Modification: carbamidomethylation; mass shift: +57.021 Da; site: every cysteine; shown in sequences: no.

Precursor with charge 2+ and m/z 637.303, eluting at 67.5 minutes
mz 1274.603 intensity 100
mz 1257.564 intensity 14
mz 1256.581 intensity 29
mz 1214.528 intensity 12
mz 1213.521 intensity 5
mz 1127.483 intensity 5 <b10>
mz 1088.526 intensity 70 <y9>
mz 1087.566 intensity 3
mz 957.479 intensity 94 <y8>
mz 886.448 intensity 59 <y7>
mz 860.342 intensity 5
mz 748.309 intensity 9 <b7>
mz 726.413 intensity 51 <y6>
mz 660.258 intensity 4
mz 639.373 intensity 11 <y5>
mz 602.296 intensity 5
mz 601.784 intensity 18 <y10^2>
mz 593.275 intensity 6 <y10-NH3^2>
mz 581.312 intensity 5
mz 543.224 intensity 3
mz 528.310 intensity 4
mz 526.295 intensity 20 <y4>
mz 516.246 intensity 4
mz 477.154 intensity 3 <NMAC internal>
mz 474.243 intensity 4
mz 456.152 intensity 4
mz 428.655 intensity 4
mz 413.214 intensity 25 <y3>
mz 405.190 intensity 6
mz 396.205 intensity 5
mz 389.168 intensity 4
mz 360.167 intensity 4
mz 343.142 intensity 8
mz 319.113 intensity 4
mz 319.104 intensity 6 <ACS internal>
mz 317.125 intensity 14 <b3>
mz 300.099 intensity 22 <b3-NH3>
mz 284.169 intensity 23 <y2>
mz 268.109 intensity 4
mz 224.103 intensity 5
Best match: ANMACSLIEHK (confidence 99%)
Elemental formula: C52H88N16O17S2; Theoretical neutral mass: 1272.5955 Da; Share of listed intensity explained: 64%; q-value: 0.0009; Source protein: Large ribosomal subunit protein bL17 (rplQ, A5FN14); Organism: Flavobacterium johnsoniae; Order not shown by the fragments: none

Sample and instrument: The material is from Flavobacterium johnsoniae. Sample conditions: medium: CYE medium. Proteolysis was carried out with trypsin. Spectra from timsTOF Pro.